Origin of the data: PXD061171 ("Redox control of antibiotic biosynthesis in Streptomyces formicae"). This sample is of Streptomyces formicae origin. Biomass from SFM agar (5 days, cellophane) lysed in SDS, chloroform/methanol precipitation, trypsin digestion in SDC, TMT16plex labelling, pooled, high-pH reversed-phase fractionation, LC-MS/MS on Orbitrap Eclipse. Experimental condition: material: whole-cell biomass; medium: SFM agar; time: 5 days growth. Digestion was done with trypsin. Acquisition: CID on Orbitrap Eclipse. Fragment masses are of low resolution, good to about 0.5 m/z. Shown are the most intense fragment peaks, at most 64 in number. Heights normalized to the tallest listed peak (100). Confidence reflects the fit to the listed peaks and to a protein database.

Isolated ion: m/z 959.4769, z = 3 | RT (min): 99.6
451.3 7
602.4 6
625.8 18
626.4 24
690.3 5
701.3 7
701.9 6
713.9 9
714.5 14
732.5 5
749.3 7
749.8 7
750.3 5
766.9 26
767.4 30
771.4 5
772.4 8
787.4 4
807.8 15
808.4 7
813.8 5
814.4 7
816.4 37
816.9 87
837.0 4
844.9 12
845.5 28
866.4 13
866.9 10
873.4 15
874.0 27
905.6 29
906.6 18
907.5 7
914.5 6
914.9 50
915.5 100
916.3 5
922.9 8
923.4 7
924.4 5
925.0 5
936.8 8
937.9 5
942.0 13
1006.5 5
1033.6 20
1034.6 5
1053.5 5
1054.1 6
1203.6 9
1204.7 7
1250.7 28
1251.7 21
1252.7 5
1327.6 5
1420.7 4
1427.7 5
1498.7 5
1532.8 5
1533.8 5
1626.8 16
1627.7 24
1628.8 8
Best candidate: (tmtpro)-DGFYYDFDVAEPFTPEDLK(tmtpro)
Probability: 90%
Modifications: a TMTpro tag on the N-terminus and a TMTpro tag on K19 | Chemical formula: C123[13C]14H192N22[15N]4O41 | Explained intensity: 22% | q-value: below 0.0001 | Protein match: Threonine--tRNA ligase (thrS, A0A291Q4A5) | Precursor neutral mass: 2875.409 Da | Order taken from the database: D1-Y4, Y5-D8, P12-F13, E16-L18
Assigned peaks:
y(1)	451.3
y(8)^2	625.8
y(9)^2	690.3
b(9)^2	713.9
b(10)^2	749.3
y(11)-17^2 or y(11)-18^2	766.9
b(4)	787.4
y(4)	808.4
b(11)^2	813.8
y(5)	905.6
y(6)	1006.5
y(8)	1250.7
y(8) iso1	1251.7
b(8)	1327.6
y(11)-17	1532.8
y(11)-17 iso1	1533.8
b(11)	1626.8